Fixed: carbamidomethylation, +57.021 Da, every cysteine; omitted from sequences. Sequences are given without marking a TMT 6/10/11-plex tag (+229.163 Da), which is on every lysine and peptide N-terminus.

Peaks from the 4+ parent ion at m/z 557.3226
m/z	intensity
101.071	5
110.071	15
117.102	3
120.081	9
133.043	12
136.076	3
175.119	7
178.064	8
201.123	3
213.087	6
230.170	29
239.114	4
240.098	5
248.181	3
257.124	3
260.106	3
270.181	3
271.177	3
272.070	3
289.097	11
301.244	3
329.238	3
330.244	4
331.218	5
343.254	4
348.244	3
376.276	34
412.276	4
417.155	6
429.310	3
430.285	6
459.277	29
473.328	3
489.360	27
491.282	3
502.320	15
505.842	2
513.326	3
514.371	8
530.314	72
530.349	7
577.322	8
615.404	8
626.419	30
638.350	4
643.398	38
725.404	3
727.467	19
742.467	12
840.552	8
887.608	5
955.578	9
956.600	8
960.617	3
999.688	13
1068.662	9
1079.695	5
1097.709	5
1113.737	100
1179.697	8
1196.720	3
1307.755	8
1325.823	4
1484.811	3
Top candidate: TQAIVCQQLDLTHLK, 0.99
PTMs: only the fixed ones
Intensity explained: 61%
Backbone bonds with an ion: 13 of 14
Protein: ATP-binding cassette sub-family E member 1 (ABCE1, P61221)
Species: Homo sapiens
Matched peaks: imm(Q) at 101.071, imm(H) at 110.071, imm(C(cam)) at 133.043, tag ion at 230.170, int. TH at 239.114, int. QQ at 257.124, int. VC at 260.106, int. CQ at 289.097, b1 at 331.218, y1 at 376.276, int. CQQ at 417.155, b2 at 459.277, y2 at 489.360, a3 at 502.320, b3 at 530.314, a4 at 615.404, y3 at 626.419, b4 at 643.398, y4 at 727.467, b5 at 742.467, y5 at 840.552, y6 at 955.578, y7 at 1068.662, y8-NH3 at 1179.697, y8 at 1196.720, y9-NH3 at 1307.755, y10 at 1484.811

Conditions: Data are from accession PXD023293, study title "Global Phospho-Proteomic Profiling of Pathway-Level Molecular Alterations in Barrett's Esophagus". The sample is from Homo sapiens. The sample: material: esophageal biopsy; multiplexed: Barrett's esophagus, paired adjacent normal and non-Barrett's control biopsies. Digestion was done with trypsin. The data come from Q Exactive HF-X. Where isotope peaks gave a fragment's charge, it was converted to its singly charged m/z.